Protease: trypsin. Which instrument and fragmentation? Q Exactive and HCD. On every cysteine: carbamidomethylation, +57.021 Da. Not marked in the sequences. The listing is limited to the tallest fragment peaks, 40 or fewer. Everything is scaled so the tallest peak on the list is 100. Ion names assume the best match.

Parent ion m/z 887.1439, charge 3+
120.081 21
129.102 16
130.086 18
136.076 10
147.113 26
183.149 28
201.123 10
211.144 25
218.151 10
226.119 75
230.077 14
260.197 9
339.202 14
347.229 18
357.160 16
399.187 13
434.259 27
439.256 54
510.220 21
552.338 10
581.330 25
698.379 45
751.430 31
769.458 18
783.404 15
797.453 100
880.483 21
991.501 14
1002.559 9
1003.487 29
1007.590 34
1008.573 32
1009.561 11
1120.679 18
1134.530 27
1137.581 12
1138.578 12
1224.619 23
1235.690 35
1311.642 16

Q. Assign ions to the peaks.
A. y_1 +K 147.11, y_2 +I 260.20, y_3 +S 347.23, y_4 +S 434.26, y_5 +F 581.33, y_7 +GL 751.43, y_8 +E 880.48, y_10 +EQ 1137.58, y_11 +S 1224.62, y_12 +S 1311.64, b_6 698.38, b_7 +V 797.45, b_9 +PL 1007.59, b_10 +I 1120.68, b_11 +D 1235.69, y_1-H2O 129.10, y_1-NH3 130.09, y_6-NH3++ 339.20, y_9-NH3 991.50, a_7 769.46, int(PL-CO) 183.15, int(LS) 201.12, int(PL) 211.14, int(EVPL) 439.26, int(PLIDL) 552.34, imm F 120.08, y_10 iso1 1138.58

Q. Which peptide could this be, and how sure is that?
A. RIIGEEVPLIDLSSEQEGLFSSIK
Conf.: high, 99%

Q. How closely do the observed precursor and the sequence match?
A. Against the calculated m/z of 887.1445, the error is -0.7 ppm.

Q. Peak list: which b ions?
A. b6, b7, b9, b10 and b11.

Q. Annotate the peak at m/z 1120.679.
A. m/z 1120.679 = b_10; the first 10 residues (RIIGEEVPLI), charge 1+.

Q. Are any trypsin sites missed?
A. The peptide has 1, after R1.